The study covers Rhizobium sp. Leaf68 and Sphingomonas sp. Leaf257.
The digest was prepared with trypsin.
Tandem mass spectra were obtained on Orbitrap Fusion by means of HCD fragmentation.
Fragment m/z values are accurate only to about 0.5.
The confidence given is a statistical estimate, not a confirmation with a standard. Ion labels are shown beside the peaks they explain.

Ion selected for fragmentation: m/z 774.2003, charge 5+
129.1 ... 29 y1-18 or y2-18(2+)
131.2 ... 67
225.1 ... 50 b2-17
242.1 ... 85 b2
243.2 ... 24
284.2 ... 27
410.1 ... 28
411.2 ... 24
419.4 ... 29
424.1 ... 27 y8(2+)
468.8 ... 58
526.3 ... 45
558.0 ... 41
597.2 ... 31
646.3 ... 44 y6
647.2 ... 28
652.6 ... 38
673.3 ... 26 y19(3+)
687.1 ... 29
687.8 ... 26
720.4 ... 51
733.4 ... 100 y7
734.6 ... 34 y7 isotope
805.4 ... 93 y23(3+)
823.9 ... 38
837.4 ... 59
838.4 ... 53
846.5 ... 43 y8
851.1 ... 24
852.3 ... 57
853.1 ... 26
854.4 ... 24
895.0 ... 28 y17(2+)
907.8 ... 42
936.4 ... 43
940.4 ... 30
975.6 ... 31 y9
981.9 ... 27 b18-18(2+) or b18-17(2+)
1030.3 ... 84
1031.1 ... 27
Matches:
  LQLGYSHDVNIDVPEGLEVKTPDATTVEISGADKQK (90%)
Elemental formula: C168H272N44O60 | Theoretical neutral mass: 3865.9585 Da | Mass error: +1.7 ppm | Matched intensity: 37% | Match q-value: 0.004 | Observed mass: 3865.965 Da